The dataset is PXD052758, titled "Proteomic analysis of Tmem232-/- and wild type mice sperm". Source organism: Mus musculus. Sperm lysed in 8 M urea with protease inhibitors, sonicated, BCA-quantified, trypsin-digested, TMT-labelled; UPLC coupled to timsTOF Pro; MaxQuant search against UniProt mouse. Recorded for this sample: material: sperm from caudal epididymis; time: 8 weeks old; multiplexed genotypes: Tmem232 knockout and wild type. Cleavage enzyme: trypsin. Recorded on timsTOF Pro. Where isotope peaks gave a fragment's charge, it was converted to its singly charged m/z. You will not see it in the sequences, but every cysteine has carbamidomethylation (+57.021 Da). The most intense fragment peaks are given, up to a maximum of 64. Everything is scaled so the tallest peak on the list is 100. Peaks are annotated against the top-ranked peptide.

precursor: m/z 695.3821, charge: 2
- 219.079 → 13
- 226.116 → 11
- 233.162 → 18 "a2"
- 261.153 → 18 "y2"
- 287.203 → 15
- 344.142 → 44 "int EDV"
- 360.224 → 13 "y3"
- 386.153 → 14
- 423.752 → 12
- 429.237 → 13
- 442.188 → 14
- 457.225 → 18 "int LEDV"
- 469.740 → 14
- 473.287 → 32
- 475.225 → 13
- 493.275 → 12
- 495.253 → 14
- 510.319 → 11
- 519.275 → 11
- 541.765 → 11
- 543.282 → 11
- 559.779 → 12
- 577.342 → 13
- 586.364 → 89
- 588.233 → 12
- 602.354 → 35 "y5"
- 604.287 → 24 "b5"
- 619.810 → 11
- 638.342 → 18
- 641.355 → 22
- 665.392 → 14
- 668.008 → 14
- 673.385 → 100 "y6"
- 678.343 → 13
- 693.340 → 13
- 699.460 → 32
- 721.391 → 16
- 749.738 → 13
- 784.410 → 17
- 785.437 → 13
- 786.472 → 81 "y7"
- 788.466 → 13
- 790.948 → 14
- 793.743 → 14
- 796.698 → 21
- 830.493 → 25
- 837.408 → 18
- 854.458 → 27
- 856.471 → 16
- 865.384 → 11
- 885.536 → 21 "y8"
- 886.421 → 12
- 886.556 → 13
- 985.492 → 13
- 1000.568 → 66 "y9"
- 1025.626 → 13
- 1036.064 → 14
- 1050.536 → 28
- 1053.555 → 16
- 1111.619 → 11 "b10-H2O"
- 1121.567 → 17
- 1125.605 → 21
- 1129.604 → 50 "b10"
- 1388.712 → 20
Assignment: FLEDVIAELVNK (0.99)
Monoisotopic mass: 1388.7551 Da
Intensity explained: 36%
Bonds covered: 7 of 11
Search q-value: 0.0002
From protein: Fibrous sheath-interacting protein 2 (Fsip2, A2ARZ3)
Taxon: Mus musculus
Neutral mass: 1388.750 Da